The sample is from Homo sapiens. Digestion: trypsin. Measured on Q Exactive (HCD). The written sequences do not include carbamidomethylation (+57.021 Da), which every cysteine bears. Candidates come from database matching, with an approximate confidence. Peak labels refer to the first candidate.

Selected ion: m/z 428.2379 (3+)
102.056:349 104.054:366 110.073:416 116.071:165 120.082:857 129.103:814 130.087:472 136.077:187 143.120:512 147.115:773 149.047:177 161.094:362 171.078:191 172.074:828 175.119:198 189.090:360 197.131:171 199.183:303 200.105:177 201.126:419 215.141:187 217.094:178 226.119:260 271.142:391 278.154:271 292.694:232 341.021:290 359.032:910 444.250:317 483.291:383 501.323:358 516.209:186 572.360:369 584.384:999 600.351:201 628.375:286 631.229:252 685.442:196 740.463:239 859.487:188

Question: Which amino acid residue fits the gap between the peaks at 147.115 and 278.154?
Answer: The gap amounts to 131.039; the matching residue is methionine (M) at residue mass 131.040.

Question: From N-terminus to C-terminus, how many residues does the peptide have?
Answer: The peptide is 11 residues long.

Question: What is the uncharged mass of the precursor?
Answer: That works out to 1281.692 Da: (m/z − 1.00728) × 3.

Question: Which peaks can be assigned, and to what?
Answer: 147.115 (y1 +K); 278.154 (y2 +M); 740.463 (y6); 483.291 (y8(2+) +PQ); 189.090 (b2 +TS); 129.103 (y1-18); 130.087 (y1-17); 171.078 (b2-18); 161.094 (a2); 102.056 (imm(E)); 104.054 (imm(M)); 110.073 (imm(H))

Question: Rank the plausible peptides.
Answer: TSEPQHLLVMK
Estimated probability: 0.99

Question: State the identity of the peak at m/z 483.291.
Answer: The identity of the m/z 483.291 peak is y8(2+): the last 8 residues (PQHLLVMK), charge 2+.